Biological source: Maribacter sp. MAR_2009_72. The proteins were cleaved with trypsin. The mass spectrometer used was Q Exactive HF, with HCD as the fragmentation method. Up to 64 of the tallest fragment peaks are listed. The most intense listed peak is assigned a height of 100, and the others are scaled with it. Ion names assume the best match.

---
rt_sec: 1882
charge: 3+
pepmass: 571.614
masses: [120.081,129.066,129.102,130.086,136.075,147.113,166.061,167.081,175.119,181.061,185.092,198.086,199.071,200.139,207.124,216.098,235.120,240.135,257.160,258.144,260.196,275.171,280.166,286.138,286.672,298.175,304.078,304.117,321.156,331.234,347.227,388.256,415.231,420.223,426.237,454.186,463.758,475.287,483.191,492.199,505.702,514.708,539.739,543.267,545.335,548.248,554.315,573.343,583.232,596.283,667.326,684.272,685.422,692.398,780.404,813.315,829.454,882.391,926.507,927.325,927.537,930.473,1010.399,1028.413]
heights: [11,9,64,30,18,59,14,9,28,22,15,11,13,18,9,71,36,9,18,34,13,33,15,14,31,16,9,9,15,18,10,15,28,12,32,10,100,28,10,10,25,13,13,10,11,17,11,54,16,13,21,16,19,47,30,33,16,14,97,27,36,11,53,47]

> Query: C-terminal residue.
Lysine [K].

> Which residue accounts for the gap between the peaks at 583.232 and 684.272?
The gap amounts to 101.040; the matching residue is threonine (T) at residue mass 101.048.

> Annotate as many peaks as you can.
129.102 [y1-18]; 147.113 [y1]; 1010.399 [b10-18]; 1028.413 [b10]; 258.144 [y2-17]; 275.171 [y2]; 813.315 [b8]; 426.237 [int. NTLP]; 286.672 [y5^2+]; 130.086 [y1-17]; 475.287 [y4]; 505.702 [b10-18^2+]; 685.422 [y6]; 257.160 [y2-18]; 583.232 [b6]; 298.175 [int. LPS]; 684.272 [b7]; 280.166 [int. LPS-18]; 388.256 [y3]; 514.708 [b10^2+]; 454.186 [b5]; 129.066 [b2]

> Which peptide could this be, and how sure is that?
GAMGHETENTLPSIQK
Probability correct: 0.99

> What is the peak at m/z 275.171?
The identity of the m/z 275.171 peak is y2: the last 2 residues (QK), charge 1+.

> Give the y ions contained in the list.
y1, y2, y3, y4, y5 and y6.